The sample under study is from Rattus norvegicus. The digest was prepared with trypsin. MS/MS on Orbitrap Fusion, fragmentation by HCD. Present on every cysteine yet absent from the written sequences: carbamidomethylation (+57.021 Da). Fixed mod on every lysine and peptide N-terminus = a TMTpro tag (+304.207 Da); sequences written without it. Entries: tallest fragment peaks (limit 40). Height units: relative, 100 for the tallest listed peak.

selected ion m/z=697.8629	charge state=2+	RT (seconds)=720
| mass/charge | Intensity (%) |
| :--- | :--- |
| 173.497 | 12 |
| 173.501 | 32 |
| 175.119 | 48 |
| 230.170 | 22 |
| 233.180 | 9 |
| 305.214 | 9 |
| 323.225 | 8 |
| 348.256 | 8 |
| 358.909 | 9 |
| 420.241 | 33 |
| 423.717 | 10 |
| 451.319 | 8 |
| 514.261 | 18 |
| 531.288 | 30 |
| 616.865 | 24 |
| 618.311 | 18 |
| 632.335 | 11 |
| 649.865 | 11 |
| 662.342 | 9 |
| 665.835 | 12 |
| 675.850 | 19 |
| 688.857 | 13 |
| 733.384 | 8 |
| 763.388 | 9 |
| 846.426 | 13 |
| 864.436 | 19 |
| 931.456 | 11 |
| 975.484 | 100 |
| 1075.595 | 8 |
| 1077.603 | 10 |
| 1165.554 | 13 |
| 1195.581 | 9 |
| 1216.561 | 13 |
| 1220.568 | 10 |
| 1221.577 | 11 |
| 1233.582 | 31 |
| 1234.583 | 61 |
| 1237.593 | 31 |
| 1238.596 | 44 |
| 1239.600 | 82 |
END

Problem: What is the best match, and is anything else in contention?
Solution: DGGQTTPASTR (confident, 99%)

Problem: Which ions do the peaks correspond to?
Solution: [(175.119, "y1"), (531.288, "y5"), (632.335, "y6"), (733.384, "y7"), (975.484, "y10"), (420.241, "b1"), (662.342, "b4"), (763.388, "b5"), (864.436, "b6"), (514.261, "y5-NH3"), (846.426, "b6-H2O"), (688.857, "parent-H2O^2+"), (305.214, "cleaved tag")]

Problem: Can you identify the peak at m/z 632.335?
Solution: The ion y6 gives the peak at m/z 632.335; it corresponds to the last 6 residues (TPASTR), charge 1+.

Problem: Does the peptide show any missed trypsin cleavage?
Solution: None were missed.

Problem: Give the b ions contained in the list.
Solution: b1, b4, b5 and b6.